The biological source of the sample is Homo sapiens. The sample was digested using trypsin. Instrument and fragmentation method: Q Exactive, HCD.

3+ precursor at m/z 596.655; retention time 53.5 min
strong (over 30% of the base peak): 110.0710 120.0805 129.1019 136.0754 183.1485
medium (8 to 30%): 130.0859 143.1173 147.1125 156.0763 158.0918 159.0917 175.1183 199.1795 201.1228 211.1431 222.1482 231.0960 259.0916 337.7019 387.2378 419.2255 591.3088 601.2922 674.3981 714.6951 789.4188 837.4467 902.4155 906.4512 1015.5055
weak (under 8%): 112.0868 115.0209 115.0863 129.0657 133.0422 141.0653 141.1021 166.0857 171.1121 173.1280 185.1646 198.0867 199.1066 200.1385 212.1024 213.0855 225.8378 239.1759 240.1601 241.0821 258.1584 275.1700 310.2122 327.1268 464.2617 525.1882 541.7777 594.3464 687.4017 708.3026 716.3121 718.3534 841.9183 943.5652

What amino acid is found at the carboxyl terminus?
Lysine, i.e. K.

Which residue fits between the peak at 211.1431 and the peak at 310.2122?
Observed difference: 99.0691. Matching residue: valine (V). Residue mass: 99.0684.

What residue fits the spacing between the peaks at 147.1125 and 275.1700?
The gap comes to 128.0575. The residue that fits is glutamine (Q), residue mass 128.0586.

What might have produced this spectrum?
PIVINHVISVDPNDQK
Estimated probability: 0.99

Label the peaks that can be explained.
147.11 y1+; 275.17 y2+; 601.29 y5+; 716.31 y6+; 902.42 y8+; 1015.51 y9+; 789.42 y14++; 211.14 b2+; 310.21 b3+; 674.40 b6+; 337.70 b6++; 387.24 b7++; 594.35 b11++; 129.10 y1-H2O+; 130.09 y1-NH3+; 837.45 y15-NH3++; 183.15 a2+; 327.13 int. DPN; 464.26 int. VINH; 110.07 imm(H)